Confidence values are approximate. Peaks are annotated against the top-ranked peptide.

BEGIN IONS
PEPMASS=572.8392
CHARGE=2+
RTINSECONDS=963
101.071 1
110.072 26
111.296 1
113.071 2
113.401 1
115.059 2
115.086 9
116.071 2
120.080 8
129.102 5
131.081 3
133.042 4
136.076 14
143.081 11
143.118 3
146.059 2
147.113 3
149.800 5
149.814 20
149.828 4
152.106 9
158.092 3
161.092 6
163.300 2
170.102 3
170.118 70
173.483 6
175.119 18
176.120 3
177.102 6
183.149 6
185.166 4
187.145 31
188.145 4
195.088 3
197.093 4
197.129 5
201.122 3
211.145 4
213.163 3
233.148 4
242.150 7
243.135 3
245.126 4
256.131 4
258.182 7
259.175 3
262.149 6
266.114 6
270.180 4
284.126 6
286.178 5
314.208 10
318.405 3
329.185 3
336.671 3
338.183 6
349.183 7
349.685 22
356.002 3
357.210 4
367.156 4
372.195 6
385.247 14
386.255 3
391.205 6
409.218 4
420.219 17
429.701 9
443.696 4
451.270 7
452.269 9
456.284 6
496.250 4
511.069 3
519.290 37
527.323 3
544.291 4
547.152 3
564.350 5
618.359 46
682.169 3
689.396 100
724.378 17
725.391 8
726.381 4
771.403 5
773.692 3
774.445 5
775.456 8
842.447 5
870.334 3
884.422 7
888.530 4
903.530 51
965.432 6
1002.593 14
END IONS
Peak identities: 115.09 [a2], 143.08 [b2], 158.09 [y1-NH3], 175.12 [y1], 242.15 [b3], 245.13 [y2-NH3], 262.15 [y2], 270.18 [internal-AVV], 349.18 [y3], 385.25 [internal-AVK[+86.0368]], 420.22 [y4], 452.27 [y8^2], 456.28 [b4], 519.29 [y5], 527.32 [b5], 618.36 [y6], 689.40 [y7], 903.53 [y8], 1002.59 [y9]
Peptide call: AAVK[+86.0368]AVVASSR, 90%
PTMs: hydroxyisobutyrylation on K4
Molecular formula: C49H89N15O16
Calculated monoisotopic mass: 1143.6612 Da
Precursor error: +2.3 ppm
Backbone bonds with an ion: 9 of 10
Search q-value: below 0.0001
Organism: Mus musculus
Measured neutral mass: 1143.664 Da
Order taken from the database: none

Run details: Taxonomy: Mus musculus. The proteins had been digested by trypsin. The mass spectrometer used was Q Exactive Plus, with HCD as the fragmentation method.